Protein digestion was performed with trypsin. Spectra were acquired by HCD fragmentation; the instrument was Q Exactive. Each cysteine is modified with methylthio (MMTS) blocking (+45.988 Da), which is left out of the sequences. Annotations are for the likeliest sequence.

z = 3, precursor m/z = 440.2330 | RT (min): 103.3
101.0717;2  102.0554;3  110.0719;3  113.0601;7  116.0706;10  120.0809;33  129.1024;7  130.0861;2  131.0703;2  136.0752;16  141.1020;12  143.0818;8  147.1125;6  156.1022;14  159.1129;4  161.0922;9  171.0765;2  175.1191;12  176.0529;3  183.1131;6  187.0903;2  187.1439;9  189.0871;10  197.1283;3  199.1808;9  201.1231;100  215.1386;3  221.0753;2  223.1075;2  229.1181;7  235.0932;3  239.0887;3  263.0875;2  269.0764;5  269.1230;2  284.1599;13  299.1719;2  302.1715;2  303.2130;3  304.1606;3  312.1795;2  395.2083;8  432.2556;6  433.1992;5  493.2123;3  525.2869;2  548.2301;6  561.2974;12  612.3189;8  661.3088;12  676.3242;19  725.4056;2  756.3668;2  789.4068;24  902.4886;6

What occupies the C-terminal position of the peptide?
K, lysine.

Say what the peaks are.
102.0554	immonium E
129.1024	y1-H2O
130.0861	y1-NH3
147.1125	y1
161.0922	internal ST-CO
171.0765	internal ST-H2O
187.1439	internal TI-CO
189.0871	internal ST
197.1283	internal TI-H2O
201.1231	a2
215.1386	internal TI
229.1181	b2
284.1599	internal IST-H2O
302.1715	internal IST
303.2130	y2
395.2083	y6 2+
432.2556	y3
561.2974	y4
676.3242	y5
789.4068	y6
902.4886	y7

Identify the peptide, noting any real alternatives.
DISTILDEERK
Posterior probability: 0.99

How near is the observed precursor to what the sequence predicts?
The expected m/z is 440.2331, making the error -0.3 ppm.

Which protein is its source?
Remodeling and spacing factor 1 (RSF1, Q96T23), residues 1062 to 1072.

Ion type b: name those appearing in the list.
b2.